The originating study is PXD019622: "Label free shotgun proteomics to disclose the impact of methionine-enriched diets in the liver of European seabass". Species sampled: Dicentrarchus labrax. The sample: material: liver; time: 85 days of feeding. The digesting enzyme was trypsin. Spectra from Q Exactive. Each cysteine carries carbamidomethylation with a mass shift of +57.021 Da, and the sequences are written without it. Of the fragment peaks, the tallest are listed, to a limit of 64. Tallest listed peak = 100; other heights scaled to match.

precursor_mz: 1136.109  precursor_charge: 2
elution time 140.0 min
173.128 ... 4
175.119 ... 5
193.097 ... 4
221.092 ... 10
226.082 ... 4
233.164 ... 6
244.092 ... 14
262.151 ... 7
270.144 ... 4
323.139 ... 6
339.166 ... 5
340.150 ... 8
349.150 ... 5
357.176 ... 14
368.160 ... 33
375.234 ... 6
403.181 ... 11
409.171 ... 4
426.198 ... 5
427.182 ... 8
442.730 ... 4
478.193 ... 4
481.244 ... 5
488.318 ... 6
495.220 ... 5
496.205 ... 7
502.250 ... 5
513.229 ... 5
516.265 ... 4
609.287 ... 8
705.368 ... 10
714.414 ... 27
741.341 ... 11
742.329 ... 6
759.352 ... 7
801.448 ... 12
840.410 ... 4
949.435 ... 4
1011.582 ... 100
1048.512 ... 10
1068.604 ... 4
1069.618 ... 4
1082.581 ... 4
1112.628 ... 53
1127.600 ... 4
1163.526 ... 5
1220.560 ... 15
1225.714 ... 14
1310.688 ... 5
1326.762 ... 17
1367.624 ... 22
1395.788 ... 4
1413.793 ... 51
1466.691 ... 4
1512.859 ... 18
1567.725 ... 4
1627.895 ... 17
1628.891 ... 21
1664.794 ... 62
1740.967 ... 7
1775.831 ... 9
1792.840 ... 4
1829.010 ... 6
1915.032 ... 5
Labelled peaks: 175.119: y1+, 262.151: y2+, 375.234: y3+, 488.318: y4+, 714.414: y6+, 801.448: y7+, 1011.582: y9+, 1112.628: y10+, 1225.714: y11+, 1326.762: y12+, 1413.793: y13+, 1512.859: y14+, 1627.895: y15+, 1740.967: y16+, 1915.032: y18+, 244.092: b2+, 357.176: b3+, 759.352: b7+, 1395.788: y13-H2O+, 226.082: b2-H2O+, 339.166: b3-H2O+, 340.150: b3-NH3+, 426.198: b4-H2O+, 427.182: b4-NH3+, 513.229: b5-H2O+, 741.341: b7-H2O+, 742.329: b7-NH3+, 840.410: b8-H2O+, 1127.600: precursor-NH3++, 403.181: internal-DLSS, 1628.891: y15+ isotope
Peptide matches:
1. QDLSSLDVSTLTPLSPEIISR (prob. 99%)
Intensity explained: 62%
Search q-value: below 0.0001
Source protein: protein-synthesizing GTPase (eif2s3, A0A8C4E795)
Position in protein: 29-49
Residues whose order the peaks leave open: Q1-D2, P13-L14, P16-E17